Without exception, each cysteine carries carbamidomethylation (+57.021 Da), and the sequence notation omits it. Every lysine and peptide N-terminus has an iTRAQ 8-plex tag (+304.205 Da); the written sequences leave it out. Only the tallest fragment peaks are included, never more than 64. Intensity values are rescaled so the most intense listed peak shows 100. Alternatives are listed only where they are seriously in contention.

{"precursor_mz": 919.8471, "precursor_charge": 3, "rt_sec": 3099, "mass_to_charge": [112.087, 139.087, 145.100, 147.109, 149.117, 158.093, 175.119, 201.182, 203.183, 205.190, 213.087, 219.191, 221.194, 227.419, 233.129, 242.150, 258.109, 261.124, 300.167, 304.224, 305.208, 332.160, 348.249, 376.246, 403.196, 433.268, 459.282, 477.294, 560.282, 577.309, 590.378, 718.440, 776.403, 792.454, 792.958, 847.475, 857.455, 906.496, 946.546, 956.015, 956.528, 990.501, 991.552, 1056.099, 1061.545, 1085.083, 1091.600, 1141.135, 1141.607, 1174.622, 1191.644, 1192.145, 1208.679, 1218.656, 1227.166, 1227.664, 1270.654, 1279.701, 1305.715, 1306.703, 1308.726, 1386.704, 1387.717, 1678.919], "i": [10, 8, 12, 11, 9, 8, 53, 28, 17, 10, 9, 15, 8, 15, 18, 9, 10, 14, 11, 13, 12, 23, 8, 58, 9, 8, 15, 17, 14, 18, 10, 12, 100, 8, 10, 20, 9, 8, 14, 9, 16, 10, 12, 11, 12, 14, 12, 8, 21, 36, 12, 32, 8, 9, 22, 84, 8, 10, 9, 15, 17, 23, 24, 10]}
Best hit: ATLQEVVGLRPDLAVDAGAPYAAR
P(correct): 0.99
Mods: only the fixed ones; Formula: C115[13C]7H201N34[15N]O37; Calculated monoisotopic mass: 2756.5128 Da; Mass error: +2.4 ppm; Backbone bonds with an ion: 13 of 23; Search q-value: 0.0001; Measured neutral mass: 2756.519 Da; Order not fixed by the main ion series: V7-R10, P11-D12, V15-D16, A17-A19, P20-A23
Peak identities: 776.403 (y8), 376.246 (b1), 175.119 (y1), 1174.622 (y12), 1192.145 (y23^2 iso1), 1387.717 (y14 iso1), 1386.704 (y14), 332.160 (int APY), 847.475 (b5), 577.309 (y5), 233.129 (int PY-28), 477.294 (b2), 459.282 (b2-18), 560.282 (y5-17), 946.546 (b6), 261.124 (int PY), 1061.545 (y11), 718.440 (b4), 991.552 (b16^2), 1191.644 (y23^2), 300.167 (y3-17), 792.958 (b12^2 iso1), 590.378 (b3), 112.087 (Imm-R-17), 990.501 (y10), 258.109 (int QE), 213.087 (int PD), 242.150 (int LQ), 956.015 (y19^2), 403.196 (int APYA), 158.093 (y1-17), 1141.135 (y22^2), 906.496 (y18^2), 348.249 (a1), 792.454 (b12^2)

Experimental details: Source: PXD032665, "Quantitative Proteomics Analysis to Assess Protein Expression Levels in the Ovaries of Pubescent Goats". Taxonomy: Capra hircus. The sample: strain: Anhui white goat; material: ovary; itraq mix: prepubertal and pubertal ovaries. The sample was digested using trypsin. The peptides were measured on Q Exactive HF.